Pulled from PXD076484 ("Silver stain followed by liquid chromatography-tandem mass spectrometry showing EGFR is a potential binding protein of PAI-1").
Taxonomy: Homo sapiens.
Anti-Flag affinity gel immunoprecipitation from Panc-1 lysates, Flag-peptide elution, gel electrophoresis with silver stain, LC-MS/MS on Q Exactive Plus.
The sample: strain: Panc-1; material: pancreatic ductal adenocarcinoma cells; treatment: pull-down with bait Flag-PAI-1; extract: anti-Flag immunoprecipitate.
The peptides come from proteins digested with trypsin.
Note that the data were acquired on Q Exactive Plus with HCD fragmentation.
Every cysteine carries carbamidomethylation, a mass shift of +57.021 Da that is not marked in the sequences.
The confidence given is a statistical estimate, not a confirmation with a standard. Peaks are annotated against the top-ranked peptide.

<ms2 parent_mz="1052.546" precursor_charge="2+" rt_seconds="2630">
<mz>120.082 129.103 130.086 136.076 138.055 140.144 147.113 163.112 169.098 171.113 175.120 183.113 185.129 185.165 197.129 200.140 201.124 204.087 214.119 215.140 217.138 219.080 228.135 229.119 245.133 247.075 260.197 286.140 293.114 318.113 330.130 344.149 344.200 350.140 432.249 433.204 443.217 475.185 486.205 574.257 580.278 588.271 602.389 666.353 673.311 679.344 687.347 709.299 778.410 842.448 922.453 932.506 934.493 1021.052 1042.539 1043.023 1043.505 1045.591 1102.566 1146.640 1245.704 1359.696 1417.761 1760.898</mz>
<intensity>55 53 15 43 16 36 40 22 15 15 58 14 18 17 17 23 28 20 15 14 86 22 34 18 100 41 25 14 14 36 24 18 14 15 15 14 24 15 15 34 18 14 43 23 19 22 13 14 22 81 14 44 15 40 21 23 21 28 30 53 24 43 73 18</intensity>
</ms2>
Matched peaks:
- 147.113: y1 +K
- 260.197: y2 +L
- 602.389: y6
- 932.506: y9 +TND
- 1045.591: y10 +I
- 1146.640: y11 +T
- 1245.704: y12 +V
- 1417.761: y14 +GD
- 1760.898: y17 +DDI
- 245.133: b2 +ML
- 344.200: b3 +V
- 574.257: b5 +DD
- 129.103: y1-18
- 130.086: y1-17
- 217.138: a2
- 286.140: internal DIG
- 330.130: internal VDD
- 344.149: internal DDI
- 443.217: internal LVDD
Shortlist: {"MLVDDIGDVTITNDGATILK": "near certain"}
Modifications: none
Chemical formula: C90H154N22O33S
Matched intensity: 40%
Cleavages seen: 11 of 19
Protein's organism: Homo sapiens
Neutral mass: 2103.077 Da